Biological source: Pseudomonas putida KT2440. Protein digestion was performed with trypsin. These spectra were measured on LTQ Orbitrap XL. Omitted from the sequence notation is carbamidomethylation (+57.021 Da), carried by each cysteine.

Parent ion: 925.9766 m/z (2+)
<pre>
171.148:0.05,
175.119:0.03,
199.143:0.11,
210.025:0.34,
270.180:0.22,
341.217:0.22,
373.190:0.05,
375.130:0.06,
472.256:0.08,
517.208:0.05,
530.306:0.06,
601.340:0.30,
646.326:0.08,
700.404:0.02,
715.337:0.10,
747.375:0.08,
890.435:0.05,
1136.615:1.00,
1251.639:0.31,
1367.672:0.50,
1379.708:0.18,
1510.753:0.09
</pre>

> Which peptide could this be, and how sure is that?
VVAAMQDPNPQVAGQGLR
Est. probability: 99%

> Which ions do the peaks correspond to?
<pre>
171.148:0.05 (a2),
175.119:0.03 (y1),
199.143:0.11 (b2),
210.025:0.34 (?),
270.180:0.22 (b3),
341.217:0.22 (b4),
373.190:0.05 (internal-VAAM),
375.130:0.06 (internal-MQD),
472.256:0.08 (b5),
517.208:0.05 (?),
530.306:0.06 (y5),
601.340:0.30 (y6),
646.326:0.08 (?),
700.404:0.02 (y7),
715.337:0.10 (b7),
747.375:0.08 (?),
890.435:0.05 (?),
1136.615:1.00 (y11),
1251.639:0.31 (y12),
1367.672:0.50 (?),
1379.708:0.18 (y13),
1510.753:0.09 (y14)
</pre>

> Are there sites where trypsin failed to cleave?
None.

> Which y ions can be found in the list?
y1, y5, y6, y7, y11, y12, y13 and y14.

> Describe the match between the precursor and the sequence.
Compared with the calculated m/z (925.9807), the error amounts to -4.4 ppm.